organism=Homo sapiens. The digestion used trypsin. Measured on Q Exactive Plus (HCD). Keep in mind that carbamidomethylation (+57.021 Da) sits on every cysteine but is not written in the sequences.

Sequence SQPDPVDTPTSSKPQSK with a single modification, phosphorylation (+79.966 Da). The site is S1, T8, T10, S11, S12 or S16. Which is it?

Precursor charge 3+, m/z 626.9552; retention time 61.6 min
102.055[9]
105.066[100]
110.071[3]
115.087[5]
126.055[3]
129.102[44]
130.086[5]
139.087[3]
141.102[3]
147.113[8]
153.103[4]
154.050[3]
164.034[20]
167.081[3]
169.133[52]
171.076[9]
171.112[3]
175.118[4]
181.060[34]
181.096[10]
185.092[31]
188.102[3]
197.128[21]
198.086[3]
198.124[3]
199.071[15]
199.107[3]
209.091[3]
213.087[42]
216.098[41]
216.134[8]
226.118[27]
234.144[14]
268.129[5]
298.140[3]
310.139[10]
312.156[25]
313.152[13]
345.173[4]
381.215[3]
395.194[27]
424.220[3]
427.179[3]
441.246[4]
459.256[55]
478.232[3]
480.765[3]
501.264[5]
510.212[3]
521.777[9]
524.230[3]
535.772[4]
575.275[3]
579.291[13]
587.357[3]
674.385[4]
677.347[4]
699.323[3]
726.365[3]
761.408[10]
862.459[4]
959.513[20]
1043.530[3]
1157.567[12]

Checked against y8 at 862.459 and y9 at 959.513: T8 fits, no fit for T10. With the modification on T8 there is a fit to y7 at 761.408, y8 at 862.459 and y9 at 959.513; with it on S11 there is not. Supporting ion data: y7 at 761.408, y8 at 862.459 and y9 at 959.513. Fit: T8, not S12. T8 is the modified position, so the peptide reads SQPDPVDT(+79.97)PTSSKPQSK.

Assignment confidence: very high, 99%
Peaks accounted for: 129.10 -> y1-H2O | 130.09 -> y1-NH3 | 147.11 -> y1 | 188.10 -> a2 | 198.09 -> b2-H2O | 199.07 -> b2-NH3 | 216.10 -> b2 | 216.13 -> y2-H2O | 234.14 -> y2 | 310.14 -> int(PDP) | 312.16 -> int(DPV) | 313.15 -> b3 | 345.17 -> y3-NH3 | 381.22 -> y7^2 | 427.18 -> int(DPVD) | 441.25 -> y4-H2O | 459.26 -> y4 | 501.26 -> int(PTSSK) | 521.78 -> y10-H3PO4^2 | 579.29 -> y11-H3PO4^2 | 587.36 -> y5 | 674.39 -> y6 | 677.35 -> y13-H3PO4^2 | 761.41 -> y7 | 862.46 -> y8 | 959.51 -> y9 | 1157.57 -> y11-H3PO4